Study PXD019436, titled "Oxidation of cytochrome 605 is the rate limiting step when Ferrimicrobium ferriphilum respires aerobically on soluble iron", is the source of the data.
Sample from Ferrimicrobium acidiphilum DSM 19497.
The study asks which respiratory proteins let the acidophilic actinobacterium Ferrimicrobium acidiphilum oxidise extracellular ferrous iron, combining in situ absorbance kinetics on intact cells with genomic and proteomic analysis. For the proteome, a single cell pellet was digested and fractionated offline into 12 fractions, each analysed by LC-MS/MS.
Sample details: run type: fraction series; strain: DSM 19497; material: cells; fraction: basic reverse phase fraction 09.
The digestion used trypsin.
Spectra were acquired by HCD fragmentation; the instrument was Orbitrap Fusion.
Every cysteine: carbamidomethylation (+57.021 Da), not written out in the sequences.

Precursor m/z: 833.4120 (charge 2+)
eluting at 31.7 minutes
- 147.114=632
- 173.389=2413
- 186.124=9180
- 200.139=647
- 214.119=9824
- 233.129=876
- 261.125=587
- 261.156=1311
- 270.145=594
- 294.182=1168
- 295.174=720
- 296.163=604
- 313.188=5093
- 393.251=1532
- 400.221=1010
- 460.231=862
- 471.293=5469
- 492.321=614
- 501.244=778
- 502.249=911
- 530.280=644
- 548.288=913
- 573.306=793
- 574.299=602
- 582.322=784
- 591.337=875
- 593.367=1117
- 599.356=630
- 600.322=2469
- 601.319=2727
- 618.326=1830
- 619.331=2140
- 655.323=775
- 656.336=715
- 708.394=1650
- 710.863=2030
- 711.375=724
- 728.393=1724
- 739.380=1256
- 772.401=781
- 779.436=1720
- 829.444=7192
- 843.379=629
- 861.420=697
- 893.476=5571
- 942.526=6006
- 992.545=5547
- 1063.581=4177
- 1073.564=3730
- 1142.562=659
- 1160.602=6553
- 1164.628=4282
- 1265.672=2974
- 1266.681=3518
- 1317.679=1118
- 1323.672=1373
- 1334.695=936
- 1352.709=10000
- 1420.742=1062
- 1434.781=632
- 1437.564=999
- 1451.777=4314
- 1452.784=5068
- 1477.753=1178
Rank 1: STGPYSMITQ(+0.98)QPLGGK, likely; or STGPYSMITQQ(+0.98)PLGGK, long shot
Localization is not certain.
Source protein: DNA-directed RNA polymerase subunit beta (rpoB, A0A0D8FWV3) | Protein positions: 1044-1059 | Species: Ferrimicrobium acidiphilum | Neutral mass: 1664.809 Da
Interpreted peaks under the best match: y1 at 147.114 | y2-H2O at 186.124 | y3 at 261.156 | y5 at 471.293 | y6-NH3 at 582.322 | y6 at 599.356 | y13++ at 710.863 | y7-NH3 at 711.375 | y7 at 728.393 | y14++ at 739.380 | y8 at 829.444 | y9 at 942.526 | y10 at 1073.564 | y11 at 1160.602 | y12 at 1323.672 | y13 at 1420.742 | y14 at 1477.753